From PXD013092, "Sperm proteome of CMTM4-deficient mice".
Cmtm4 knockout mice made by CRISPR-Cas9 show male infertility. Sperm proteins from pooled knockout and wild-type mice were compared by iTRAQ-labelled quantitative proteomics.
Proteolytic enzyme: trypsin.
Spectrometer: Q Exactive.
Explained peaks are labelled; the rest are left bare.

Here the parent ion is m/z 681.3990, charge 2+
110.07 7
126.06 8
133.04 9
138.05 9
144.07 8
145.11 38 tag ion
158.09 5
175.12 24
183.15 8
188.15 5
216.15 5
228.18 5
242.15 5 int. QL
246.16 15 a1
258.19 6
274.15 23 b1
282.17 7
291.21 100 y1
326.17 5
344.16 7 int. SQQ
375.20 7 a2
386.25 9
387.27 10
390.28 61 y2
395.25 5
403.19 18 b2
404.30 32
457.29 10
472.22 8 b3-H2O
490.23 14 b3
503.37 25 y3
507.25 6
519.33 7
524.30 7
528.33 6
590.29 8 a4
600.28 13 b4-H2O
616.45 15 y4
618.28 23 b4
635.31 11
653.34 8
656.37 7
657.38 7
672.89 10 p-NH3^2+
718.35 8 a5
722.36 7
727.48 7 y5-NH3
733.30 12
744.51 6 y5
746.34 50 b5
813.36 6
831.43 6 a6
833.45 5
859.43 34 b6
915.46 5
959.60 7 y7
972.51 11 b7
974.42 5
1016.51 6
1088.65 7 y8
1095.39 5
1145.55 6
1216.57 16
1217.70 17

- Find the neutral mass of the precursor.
  It comes to 1360.783 Da, via (m/z − 1.00728) × 2.

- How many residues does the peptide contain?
  9 residues in total.

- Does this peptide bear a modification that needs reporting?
  Yes. To report: an iTRAQ 4-plex tag on the N-terminus and an iTRAQ 4-plex tag on K9.

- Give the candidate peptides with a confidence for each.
  [+144.1021]-EESQQLIVK[+144.1021] - very high

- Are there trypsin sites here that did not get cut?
  No site was missed.

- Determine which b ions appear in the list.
  b1, b2, b3, b4, b5, b6 and b7.

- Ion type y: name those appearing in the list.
  y1, y2, y3, y4, y5, y7 and y8.